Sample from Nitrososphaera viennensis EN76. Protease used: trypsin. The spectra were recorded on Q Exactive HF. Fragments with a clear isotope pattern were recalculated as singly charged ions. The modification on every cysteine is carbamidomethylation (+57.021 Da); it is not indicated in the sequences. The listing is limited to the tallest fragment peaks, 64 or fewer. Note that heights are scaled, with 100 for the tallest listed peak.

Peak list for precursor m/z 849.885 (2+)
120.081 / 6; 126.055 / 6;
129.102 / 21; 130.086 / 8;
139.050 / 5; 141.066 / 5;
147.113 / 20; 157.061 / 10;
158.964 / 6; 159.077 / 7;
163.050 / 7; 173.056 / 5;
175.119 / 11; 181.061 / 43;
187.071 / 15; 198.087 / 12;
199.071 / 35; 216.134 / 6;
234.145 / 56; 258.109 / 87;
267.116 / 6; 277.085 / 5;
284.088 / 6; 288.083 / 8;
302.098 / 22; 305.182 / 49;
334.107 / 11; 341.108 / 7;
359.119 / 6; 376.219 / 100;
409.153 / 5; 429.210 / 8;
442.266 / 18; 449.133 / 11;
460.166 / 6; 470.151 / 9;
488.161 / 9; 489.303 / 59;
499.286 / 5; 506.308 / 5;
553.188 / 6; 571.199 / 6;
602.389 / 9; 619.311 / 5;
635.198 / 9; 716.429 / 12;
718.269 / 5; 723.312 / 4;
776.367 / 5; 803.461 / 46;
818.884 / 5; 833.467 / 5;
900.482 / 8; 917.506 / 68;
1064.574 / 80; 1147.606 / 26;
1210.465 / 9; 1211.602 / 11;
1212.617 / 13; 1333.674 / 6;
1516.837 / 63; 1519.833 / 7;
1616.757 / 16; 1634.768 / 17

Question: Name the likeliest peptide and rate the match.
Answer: ADN[Deamidated]GEM[Oxidation]FNSNIIAASK (99%)

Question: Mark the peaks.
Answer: 376.219 y4, 1064.574 y10, 917.506 y9, 489.303 y5, 234.145 y2, 305.182 y3, 803.461 y8, 1147.606 y11-CH4SO, 302.098 b3, 129.102 y1-H2O, 147.113 y1, 187.071 b2, 716.429 y7, 334.107 int. GEM[Oxidation], 449.133 int. N[Deamidated]GEM[Oxidation], 1211.602 y11, 1210.465 b11, 488.161 b5, 470.151 b5-H2O, 635.198 b6, 602.389 y6, 429.210 int. NSNI, 288.083 int. DN[Deamidated]G, 130.086 y1-NH3, 900.482 y9-NH3, 341.108 b4-H2O, 159.077 a2, 216.134 y2-H2O, 120.081 immonium F, 460.166 a5, 1333.674 y13-CH4SO, 284.088 b3-H2O, 359.119 b4, 571.199 b6-CH4SO, 277.085 int. EM[Oxidation], 718.269 b7-CH4SO, 409.153 int. M[Oxidation]FN, 173.056 int. N[Deamidated]G

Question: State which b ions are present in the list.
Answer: b2, b3, b4, b5, b6 and b11.

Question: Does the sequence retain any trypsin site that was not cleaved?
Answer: There are none.